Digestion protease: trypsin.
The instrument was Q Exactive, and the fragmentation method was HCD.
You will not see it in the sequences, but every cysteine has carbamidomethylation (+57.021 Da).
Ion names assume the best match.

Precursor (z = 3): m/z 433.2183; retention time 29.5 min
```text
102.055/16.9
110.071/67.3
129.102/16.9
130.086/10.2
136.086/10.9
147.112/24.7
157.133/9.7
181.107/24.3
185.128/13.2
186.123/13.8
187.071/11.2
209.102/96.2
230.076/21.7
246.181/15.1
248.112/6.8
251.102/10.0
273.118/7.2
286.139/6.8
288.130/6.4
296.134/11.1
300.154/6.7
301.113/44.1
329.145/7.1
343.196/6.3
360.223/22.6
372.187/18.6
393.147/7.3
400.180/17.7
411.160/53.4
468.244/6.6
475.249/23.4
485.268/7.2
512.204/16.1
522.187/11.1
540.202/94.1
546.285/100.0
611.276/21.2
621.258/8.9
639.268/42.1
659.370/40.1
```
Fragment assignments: 102.055 is Imm-E, 110.071 is Imm-H, 129.102 is y1-H2O, 130.086 is y1-NH3, 147.112 is y1, 157.133 is IA-CO internal, 181.107 is a2, 185.128 is IA internal, 187.071 is AD internal, 209.102 is b2, 230.076 is DN internal, 246.181 is y2, 296.134 is b3, 300.154 is IAD internal, 301.113 is ADN internal, 329.145 is DNV internal, 343.196 is y3-NH3, 360.223 is y3, 393.147 is b4-H2O, 400.180 is ADNV internal, 411.160 is b4, 475.249 is y4, 512.204 is a5, 522.187 is b5-H2O, 540.202 is b5, 546.285 is y5, 611.276 is a6, 621.258 is b6-H2O, 639.268 is b6, 659.370 is y6
Leading candidate: HASDEVIADNVK - confident
PTMs: none; Chemical formula: C54H88N16O21; Error: +1.6 ppm; Explained intensity: 90%; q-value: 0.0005